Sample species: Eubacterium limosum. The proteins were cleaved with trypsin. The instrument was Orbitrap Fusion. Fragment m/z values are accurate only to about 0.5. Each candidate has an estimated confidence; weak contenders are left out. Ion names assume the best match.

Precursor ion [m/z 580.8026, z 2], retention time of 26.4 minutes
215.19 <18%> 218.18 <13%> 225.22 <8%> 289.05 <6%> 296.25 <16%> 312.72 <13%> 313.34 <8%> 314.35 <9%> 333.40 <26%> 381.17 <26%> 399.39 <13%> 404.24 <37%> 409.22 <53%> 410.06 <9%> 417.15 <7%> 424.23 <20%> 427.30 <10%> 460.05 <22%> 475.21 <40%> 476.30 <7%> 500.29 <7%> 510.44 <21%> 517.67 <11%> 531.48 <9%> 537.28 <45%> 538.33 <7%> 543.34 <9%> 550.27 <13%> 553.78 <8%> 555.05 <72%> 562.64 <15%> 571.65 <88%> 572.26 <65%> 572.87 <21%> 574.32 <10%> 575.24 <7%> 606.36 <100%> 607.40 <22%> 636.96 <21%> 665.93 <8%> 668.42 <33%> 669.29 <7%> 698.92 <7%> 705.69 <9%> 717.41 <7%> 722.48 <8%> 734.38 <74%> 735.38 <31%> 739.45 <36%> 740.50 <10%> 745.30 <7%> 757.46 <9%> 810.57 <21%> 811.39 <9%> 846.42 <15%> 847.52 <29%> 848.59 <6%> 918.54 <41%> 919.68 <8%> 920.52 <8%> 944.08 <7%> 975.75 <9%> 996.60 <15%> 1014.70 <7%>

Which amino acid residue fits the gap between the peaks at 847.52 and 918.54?
The spacing of 71.02 matches alanine (A), whose residue mass is 71.04.

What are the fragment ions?
218.18 (y2), 404.24 (y4), 475.21 (y5), 606.36 (y6), 734.38 (y7), 847.52 (y8), 424.23 (y8++), 918.54 (y9), 460.05 (y9++), 314.35 (b3), 427.30 (b4), 757.46 (b7), 717.41 (y7-NH3), 225.22 (b2-H2O), 296.25 (b3-H2O), 409.22 (b4-H2O), 668.42 (b6-H2O), 739.45 (b7-H2O), 996.60 (b10-H2O), 215.19 (a2), 399.39 (a4), 571.65 (p-H2O++), 410.06 (b4-H2O isotope), 476.30 (y5 isotope), 607.40 (y6 isotope), 735.38 (y7 isotope), 740.50 (b7-H2O isotope), 848.59 (y8 isotope), 919.68 (y9 isotope)

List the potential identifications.
ELALQMAADAK, 99%

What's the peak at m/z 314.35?
That peak, m/z 314.35, is b3: the first 3 residues (ELA), charge 1+.

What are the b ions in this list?
b3, b4 and b7.

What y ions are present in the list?
y2, y4, y5, y6, y7, y8 and y9.